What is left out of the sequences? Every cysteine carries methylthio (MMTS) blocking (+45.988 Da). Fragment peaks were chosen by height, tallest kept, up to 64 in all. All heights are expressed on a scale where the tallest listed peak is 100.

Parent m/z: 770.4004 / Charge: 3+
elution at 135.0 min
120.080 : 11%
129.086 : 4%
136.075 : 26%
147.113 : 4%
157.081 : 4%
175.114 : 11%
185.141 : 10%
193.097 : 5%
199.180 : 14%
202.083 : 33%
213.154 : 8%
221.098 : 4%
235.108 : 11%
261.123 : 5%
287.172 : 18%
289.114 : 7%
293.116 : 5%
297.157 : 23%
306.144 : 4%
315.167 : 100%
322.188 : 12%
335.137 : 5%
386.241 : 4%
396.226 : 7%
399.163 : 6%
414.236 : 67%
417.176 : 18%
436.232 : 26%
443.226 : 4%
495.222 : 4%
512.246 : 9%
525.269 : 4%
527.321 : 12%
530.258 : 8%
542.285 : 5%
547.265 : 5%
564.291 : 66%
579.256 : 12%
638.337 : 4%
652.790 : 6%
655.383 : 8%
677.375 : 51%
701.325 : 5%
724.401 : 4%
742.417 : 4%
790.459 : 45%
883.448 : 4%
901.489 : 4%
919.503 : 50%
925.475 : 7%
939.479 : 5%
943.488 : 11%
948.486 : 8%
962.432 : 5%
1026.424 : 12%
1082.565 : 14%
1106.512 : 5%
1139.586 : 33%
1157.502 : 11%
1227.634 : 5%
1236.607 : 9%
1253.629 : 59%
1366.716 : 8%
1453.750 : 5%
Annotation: 322.188: y2, 436.232: y3, 564.291: y4, 677.375: y5, 790.459: y6, 919.503: y7, 1082.565: y8, 1139.586: y9, 1253.629: y10, 1366.716: y11, 1453.750: y12, 948.486: y17²⁺, 202.083: b2, 315.167: b3, 414.236: b4, 527.321: b5, 655.383: b7, 742.417: b8, 943.488: b10, 1227.634: b13, 547.265: y4-NH3, 901.489: y7-H2O, 1236.607: y10-NH3, 939.479: y17-H2O²⁺, 297.157: b3-H2O, 396.226: b4-H2O, 724.401: b8-H2O, 925.475: b10-H2O, 287.172: a3, 386.241: a4, 289.114: int SNS, 293.116: int YE, 335.137: int NGY, 120.080: Imm-F, 136.075: Imm-Y
Putative IDs:
* NSLVIGASNSINGYELIQNFR: high, 99%
Calculated mass: 2308.1812 Da
Precursor mass error: -0.8 ppm
Intensity explained: 79%
Bond coverage: 17 of 20
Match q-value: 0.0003
Precursor neutral mass: 2308.179 Da
Stretches of unproven order: N1-S2, G6-A7, F20-R21

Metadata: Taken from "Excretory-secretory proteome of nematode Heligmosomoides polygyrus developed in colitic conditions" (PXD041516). Material from Heligmosomoides polygyrus bakeri was analysed. The sample: material: excretory-secretory products; time: L4 stage (6 days post infection). Proteins were proteolysed with trypsin. Spectra were acquired on LTQ Orbitrap Elite.